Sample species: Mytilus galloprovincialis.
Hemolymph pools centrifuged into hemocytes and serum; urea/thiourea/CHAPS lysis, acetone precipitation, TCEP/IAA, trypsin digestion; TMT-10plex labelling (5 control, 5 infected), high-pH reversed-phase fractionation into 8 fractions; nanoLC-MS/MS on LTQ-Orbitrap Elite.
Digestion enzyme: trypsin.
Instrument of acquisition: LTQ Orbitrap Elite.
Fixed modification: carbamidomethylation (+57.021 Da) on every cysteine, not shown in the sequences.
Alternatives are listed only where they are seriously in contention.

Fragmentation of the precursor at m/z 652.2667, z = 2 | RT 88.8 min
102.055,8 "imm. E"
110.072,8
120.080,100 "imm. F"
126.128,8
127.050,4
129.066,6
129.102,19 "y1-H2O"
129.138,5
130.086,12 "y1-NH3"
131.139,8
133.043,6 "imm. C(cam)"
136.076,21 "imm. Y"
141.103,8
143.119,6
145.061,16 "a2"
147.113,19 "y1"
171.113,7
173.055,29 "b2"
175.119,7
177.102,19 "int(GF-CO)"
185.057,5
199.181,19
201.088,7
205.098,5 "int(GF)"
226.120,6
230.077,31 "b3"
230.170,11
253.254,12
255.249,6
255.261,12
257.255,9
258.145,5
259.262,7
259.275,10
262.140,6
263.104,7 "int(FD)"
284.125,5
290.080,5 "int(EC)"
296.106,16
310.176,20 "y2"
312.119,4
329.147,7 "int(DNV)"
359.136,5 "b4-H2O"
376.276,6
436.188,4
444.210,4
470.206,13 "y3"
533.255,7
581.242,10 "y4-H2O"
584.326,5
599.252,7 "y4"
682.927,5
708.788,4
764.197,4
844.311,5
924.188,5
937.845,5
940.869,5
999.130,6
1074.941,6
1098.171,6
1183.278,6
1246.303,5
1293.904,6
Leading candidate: DGGFDNVECYK
Confidence: 99%
Explained intensity: 54%
Bond coverage: 6 of 10
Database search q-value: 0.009
Source protein: Cellular nucleic acid-binding protein (MGAL_10B003447, A0A8B6EM47)
Location: 183-193